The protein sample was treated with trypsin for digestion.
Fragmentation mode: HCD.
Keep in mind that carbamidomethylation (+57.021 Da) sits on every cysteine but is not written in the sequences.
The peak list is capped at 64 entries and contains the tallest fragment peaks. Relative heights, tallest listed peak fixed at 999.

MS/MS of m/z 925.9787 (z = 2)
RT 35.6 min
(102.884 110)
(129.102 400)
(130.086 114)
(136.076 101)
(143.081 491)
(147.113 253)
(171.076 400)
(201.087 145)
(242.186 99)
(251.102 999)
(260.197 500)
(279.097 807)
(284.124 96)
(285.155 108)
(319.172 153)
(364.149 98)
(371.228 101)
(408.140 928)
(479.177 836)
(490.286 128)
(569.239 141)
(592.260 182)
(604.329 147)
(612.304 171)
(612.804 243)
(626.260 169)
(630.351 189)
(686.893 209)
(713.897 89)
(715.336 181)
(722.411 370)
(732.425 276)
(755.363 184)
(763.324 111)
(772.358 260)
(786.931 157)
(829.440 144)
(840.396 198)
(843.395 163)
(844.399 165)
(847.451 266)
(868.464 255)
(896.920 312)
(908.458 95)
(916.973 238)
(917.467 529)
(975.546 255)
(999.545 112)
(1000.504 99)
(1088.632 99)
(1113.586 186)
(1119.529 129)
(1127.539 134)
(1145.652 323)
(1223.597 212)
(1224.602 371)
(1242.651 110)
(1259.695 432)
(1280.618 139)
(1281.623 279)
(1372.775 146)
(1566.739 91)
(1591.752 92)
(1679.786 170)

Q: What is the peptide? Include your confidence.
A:
1. DYEALNGLKDKNTELK (0.99)

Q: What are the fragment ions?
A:
mz,ion
251.102,a2+
408.140,b3+
479.177,b4+
279.097,b2+
917.467,p-NH3++
260.197,y2+
1259.695,y11+
129.102,y1-H2O+
722.411,y13++
1145.652,y10+
732.425,y6+
847.451,y7+
975.546,y8+
868.464,y15++
147.113,y1+
916.973,p-H2O++
686.893,y12++
630.351,y11++
592.260,b5+
786.931,y14++
604.329,y5+
1372.775,y12+
201.087,int EA
829.440,y7-H2O+
1119.529,b10+
490.286,y4+
130.086,y1-NH3+
763.324,b7+
285.155,int LNG
371.228,y3-H2O+
136.076,imm. Y
1088.632,y9+
242.186,y2-H2O+
364.149,int YEA
1591.752,b14+
713.897,y13-NH3++

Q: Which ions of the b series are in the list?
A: b2, b3, b4, b5, b7, b10 and b14.

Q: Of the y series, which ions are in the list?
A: y1, y2, y4, y5, y6, y7, y8, y9, y10, y11, y12, y13, y14 and y15.

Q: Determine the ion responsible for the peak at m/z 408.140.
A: m/z 408.140 is assigned as b3+, that is, the first 3 residues (DYE), charge 1+.